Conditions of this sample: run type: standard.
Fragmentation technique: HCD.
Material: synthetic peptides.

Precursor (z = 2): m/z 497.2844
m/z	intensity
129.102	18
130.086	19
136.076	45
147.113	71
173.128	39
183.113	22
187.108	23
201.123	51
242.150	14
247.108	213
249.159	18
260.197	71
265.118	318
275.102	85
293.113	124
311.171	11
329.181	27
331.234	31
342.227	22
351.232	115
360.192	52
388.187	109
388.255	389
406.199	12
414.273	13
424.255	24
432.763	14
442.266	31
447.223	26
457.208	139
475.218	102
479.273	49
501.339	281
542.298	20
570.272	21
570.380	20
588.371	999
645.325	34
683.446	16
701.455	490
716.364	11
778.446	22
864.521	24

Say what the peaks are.
mz,ion
129.10,y_1-H2O
130.09,y_1-NH3
136.08,Imm-Y
147.11,y_1
173.13,LS-CO internal
183.11,LS-H2O internal
201.12,LS internal
242.15,LGA internal
260.20,y_2
265.12,a_2
275.10,b_2-H2O
293.11,b_2
329.18,SLGA internal
331.23,y_3
342.23,y_7-H2O++
351.23,y_7++
388.19,b_3-H2O
388.26,y_4
406.20,b_3
432.76,y_8++
475.22,b_4-H2O
501.34,y_5
588.37,y_6
645.33,b_6-H2O
683.45,y_7-H2O
701.46,y_7
716.36,b_7-H2O
864.52,y_8

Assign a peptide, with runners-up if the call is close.
1) EYLSLGALK: very strong, 99%

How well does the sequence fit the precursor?
The calculated m/z comes out at 497.2844, for an error of 0.0 ppm.

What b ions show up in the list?
b2 and b3.

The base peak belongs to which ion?
The peak at m/z 588.371 is y_6: the last 6 residues (SLGALK), charge 1+.